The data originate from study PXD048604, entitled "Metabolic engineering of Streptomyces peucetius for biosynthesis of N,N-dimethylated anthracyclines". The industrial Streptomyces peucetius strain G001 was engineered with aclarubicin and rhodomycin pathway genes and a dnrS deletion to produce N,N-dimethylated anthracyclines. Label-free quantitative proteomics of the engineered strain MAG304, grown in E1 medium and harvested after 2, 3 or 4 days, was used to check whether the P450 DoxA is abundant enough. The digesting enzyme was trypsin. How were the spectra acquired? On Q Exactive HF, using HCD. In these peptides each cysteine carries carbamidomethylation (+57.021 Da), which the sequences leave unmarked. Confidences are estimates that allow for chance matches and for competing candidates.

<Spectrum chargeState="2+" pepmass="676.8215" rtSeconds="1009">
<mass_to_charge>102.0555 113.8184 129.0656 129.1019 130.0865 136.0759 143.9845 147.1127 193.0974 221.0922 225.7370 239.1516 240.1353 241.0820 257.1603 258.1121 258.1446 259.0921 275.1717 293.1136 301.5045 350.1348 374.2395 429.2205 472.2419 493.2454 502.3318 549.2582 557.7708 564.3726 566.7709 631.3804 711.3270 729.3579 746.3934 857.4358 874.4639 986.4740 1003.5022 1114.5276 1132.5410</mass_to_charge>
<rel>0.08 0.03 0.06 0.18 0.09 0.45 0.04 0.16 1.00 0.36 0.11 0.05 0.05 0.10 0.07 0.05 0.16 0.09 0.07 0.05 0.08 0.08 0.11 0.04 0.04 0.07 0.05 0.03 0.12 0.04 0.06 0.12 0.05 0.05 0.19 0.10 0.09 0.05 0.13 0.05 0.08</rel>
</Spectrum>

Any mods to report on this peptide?
None to report.

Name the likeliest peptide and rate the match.
GYEEQDEKVQK, probability 99%

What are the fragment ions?
147.11 y1 +K
275.17 y2 +Q
374.24 y3 +V
502.33 y4 +K
631.38 y5 +E
746.39 y6 +D
874.46 y7 +Q
1003.50 y8 +E
1132.54 y9 +E
566.77 y9(2+)
221.09 b2 +GY
350.13 b3 +E
129.10 y1-H2O
130.09 y1-NH3
257.16 y2-H2O
258.14 y2-NH3
857.44 y7-NH3
429.22 y7-NH3(2+)
986.47 y8-NH3
493.25 y8-H2O(2+)
1114.53 y9-H2O
557.77 y9-H2O(2+)
193.10 a2
241.08 internal EE-H2O
259.09 internal EE
293.11 internal YE
472.24 internal DEKV
102.06 immonium E
136.08 immonium Y

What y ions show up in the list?
y1, y2, y3, y4, y5, y6, y7, y8 and y9.

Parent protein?
DNA-directed RNA polymerase subunit beta' (rpoC, A0ABY6I9X6), residues 743 to 753.

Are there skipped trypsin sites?
Count: 1. Location: after K8.